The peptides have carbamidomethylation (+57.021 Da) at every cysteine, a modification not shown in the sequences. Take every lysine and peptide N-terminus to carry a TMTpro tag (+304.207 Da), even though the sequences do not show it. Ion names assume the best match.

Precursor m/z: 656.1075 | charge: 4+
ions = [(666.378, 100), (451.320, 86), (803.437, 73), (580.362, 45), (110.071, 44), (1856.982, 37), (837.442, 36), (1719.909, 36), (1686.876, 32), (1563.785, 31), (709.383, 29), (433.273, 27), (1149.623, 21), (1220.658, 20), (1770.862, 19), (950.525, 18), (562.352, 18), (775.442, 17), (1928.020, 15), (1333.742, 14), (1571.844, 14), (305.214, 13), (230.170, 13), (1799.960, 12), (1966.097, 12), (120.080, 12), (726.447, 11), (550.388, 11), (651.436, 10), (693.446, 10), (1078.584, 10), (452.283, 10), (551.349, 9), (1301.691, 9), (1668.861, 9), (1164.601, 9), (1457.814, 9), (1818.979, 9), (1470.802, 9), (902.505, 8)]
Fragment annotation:
m/z 451.320: y1
m/z 550.388: y2
m/z 651.436: y3
m/z 1457.814: y10
m/z 1719.909: y12
m/z 1818.979: y13
m/z 452.283: b1
m/z 551.349: b2
m/z 666.378: b3
m/z 803.437: b4
m/z 902.505: b5
m/z 1164.601: b7
m/z 1770.862: b12
m/z 775.442: a4
m/z 110.071: immonium H
m/z 120.080: immonium F
m/z 305.214: cleaved tag
Match: FVDHVFDEQVIDSLTVK, carrying a sodium ion in place of a proton (+21.982 Da) at an undetermined site
Confidence: 90%
Competing matches: none in contention

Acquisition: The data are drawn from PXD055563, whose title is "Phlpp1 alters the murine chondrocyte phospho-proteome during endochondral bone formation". The specimen is from Mus musculus. The sample: material: chondrocytes; extract: total protein (unenriched); fraction: 06. Proteins were digested with trypsin. These spectra were measured on Orbitrap Fusion Lumos.